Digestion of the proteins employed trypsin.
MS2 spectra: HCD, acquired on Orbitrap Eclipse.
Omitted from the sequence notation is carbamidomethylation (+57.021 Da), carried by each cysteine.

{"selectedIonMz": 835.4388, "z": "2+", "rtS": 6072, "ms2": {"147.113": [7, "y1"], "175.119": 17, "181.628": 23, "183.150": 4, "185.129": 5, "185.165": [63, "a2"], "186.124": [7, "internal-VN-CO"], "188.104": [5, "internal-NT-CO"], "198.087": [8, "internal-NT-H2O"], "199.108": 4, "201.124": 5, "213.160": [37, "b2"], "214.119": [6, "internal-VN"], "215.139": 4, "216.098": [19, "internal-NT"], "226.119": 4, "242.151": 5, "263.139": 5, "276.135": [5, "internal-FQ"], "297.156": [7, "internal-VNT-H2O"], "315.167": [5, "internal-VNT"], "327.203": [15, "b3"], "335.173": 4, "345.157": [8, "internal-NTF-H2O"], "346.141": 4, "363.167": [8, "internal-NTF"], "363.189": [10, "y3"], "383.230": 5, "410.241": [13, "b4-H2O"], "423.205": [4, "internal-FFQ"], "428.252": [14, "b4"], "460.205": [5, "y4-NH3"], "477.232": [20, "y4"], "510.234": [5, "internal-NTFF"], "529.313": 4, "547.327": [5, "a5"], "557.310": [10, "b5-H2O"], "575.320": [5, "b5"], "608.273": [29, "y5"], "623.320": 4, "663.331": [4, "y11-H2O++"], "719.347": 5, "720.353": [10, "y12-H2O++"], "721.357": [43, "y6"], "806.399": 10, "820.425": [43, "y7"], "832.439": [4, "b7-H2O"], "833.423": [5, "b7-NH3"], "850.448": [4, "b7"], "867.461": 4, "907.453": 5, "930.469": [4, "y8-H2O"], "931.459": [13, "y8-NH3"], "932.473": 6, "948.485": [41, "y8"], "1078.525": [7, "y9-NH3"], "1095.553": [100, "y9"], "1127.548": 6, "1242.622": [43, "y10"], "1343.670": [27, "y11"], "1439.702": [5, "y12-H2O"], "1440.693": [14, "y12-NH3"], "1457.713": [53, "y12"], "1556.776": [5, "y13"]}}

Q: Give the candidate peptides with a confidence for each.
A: IVNTFFQVLMNSEK (99%)

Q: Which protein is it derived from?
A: Transmembrane 9 superfamily member (Tm9sf4, A0A8C2M954), residues 85 to 98.

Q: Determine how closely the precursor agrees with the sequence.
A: Compared with the calculated m/z (835.4345), the error amounts to +5.1 ppm.